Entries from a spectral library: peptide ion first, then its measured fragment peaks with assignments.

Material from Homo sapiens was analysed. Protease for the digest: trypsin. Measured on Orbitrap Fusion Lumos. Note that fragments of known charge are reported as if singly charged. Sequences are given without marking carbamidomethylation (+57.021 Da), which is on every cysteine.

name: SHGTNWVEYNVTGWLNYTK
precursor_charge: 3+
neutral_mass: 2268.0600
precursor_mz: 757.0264
mzs: [120.081, 129.102, 130.065, 136.076, 147.113, 159.092, 171.149, 175.118, 198.087, 216.098, 227.176, 228.134, 230.077, 230.114, 249.160, 272.176, 288.202, 300.170, 315.145, 323.173, 326.146, 329.181, 344.156, 388.098, 411.200, 413.254, 416.192, 428.229, 442.266, 457.242, 473.187, 501.183, 529.279, 530.234, 572.219, 594.757, 598.302, 615.326, 625.310, 626.296, 628.344, 638.349, 643.258, 643.320, 645.335, 683.288, 710.395, 711.387, 721.370, 723.362, 738.391, 739.379, 782.353, 792.406, 881.452, 911.404, 961.502, 982.501, 1074.464, 1096.601, 1188.501, 1244.560, 1511.649, 1992.946]
intensities: [11, 4, 3, 21, 3, 5, 3, 3, 3, 10, 3, 9, 3, 4, 9, 3, 3, 12, 5, 9, 4, 5, 4, 16, 4, 3, 5, 10, 4, 3, 18, 70, 3, 18, 100, 4, 3, 4, 3, 10, 5, 5, 16, 29, 29, 10, 4, 4, 4, 3, 15, 47, 6, 4, 13, 11, 8, 35, 3, 3, 3, 3, 11, 22]
ion: [null, "y1-18", null, "immonium Y", "y1", "immonium W", null, null, null, null, null, null, null, null, null, null, null, null, null, null, null, null, null, null, null, null, null, null, null, null, null, null, null, null, null, "b10^2", "y10^2", null, null, null, null, "y5", null, null, null, "b6", null, null, null, null, null, null, "b7", null, "y7", "b8", null, "y8", "b9", null, "b10", null, null, null]
Estimated confidence: 99%